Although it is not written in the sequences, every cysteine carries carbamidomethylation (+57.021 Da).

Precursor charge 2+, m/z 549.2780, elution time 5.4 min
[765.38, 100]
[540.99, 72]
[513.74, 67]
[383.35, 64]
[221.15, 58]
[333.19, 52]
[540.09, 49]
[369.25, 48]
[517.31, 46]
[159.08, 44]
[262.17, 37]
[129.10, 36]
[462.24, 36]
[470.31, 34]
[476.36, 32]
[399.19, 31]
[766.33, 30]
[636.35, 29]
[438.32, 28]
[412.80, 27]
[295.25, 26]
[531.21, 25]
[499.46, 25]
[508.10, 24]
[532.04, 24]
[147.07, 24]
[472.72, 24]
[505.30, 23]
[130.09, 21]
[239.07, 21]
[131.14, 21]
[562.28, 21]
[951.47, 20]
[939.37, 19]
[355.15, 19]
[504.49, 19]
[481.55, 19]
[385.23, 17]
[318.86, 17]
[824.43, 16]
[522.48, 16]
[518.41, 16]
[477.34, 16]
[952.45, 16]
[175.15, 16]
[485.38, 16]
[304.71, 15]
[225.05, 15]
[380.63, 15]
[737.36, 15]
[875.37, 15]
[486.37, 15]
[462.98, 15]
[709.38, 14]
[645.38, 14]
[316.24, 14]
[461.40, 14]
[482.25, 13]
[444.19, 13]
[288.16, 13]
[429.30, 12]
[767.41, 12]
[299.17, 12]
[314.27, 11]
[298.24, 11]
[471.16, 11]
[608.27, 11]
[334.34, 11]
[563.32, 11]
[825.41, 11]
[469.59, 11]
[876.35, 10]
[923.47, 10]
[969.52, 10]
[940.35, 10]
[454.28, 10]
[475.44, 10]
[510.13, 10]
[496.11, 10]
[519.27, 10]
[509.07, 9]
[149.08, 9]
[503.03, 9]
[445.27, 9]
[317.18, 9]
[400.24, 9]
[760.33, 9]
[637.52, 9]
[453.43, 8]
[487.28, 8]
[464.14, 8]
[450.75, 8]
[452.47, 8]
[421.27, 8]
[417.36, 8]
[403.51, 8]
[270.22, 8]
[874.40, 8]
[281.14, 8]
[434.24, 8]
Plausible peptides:
1. LRDNHEWK: 99%
Modified residues: none; Precursor mass error: +0.1 ppm; Matched intensity: 29%; Taxon: Homo sapiens; Measured neutral mass: 1096.541 Da; Residues whose order the peaks leave open: L1-R2, N4-H5
Fragment matches:
129.10,y1-H2O
147.07,y1
159.08,W immonium
270.22,b2
333.19,y2
383.35,b6++
385.23,b3
444.19,y3-H2O
462.24,y3
476.36,b7++
482.25,b4-NH3
540.09,precursor-H2O++
636.35,b5
637.52,b5 isotope
765.38,b6
766.33,b6 isotope
951.47,b7
952.45,b7 isotope

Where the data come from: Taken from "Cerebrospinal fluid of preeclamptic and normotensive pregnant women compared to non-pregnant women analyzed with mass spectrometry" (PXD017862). The sample under study is from Homo sapiens. Enzymatic digestion was performed using trypsin. MS instrument: Orbitrap Fusion Lumos. MS2 resolution: low (0.5 m/z tolerance).